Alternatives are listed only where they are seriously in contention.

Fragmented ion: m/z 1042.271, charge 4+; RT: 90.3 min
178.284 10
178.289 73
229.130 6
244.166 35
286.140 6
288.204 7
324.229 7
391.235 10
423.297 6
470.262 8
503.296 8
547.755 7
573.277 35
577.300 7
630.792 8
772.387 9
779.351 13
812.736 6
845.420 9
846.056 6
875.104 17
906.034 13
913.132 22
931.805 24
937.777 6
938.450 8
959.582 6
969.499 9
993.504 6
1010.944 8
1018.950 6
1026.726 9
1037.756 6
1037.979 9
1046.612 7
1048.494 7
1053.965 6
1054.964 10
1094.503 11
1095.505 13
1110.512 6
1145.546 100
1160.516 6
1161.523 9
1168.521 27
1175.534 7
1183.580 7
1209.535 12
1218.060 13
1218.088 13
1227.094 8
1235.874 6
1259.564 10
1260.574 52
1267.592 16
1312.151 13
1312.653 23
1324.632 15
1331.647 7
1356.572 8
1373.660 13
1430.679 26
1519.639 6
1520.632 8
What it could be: {"ILNTWEVSSDEVLASQEVHDISVAIGIDPDSDDLSQLR": "strong, 90%"}
Modified residues: none | Calculated mass: 4165.0339 Da | Backbone bonds with an ion: 11 of 37 | Protein match: DNA topoisomerase 4 subunit B (parE, P20083) | Position in protein: 444-481 | Measured neutral mass: 4165.055 Da | Order not shown by the fragments: I1-D10, E11-V12, L13-I21, V23-A24, G26-I27, D30-L34, S35-Q36, L37-R38
Annotated peaks:
* 1145.546 = b(10)+
* 1260.574 = y(11)+
* 573.277 = y(10)++
* 1430.679 = y(13)+
* 931.805 = y(26)+++
* 1312.653 = b(24)++ 13C
* 1218.088 = b(22)-H2O++
* 1312.151 = b(24)++
* 1373.660 = b(12)+
* 772.387 = y(14)++
* 1227.094 = b(22)++
* 630.792 = y(11)++
* 503.296 = y(4)+
* 1048.494 = y(9)+
* 1183.580 = b(21)++
* 288.204 = y(2)+
* 1331.647 = y(25)-H2O++
* 1037.756 = p-H2O++++
* 286.140 = GID internal

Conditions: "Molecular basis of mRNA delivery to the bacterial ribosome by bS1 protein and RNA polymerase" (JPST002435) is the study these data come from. Sampled organism(s): Escherichia coli. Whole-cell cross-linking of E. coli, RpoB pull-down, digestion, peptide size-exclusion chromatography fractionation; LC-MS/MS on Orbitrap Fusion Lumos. Sample conditions: fraction: peptide SEC fraction 5. Proteolytic enzyme: trypsin. Fragmentation was carried out by HCD, with Orbitrap Fusion Lumos as the instrument.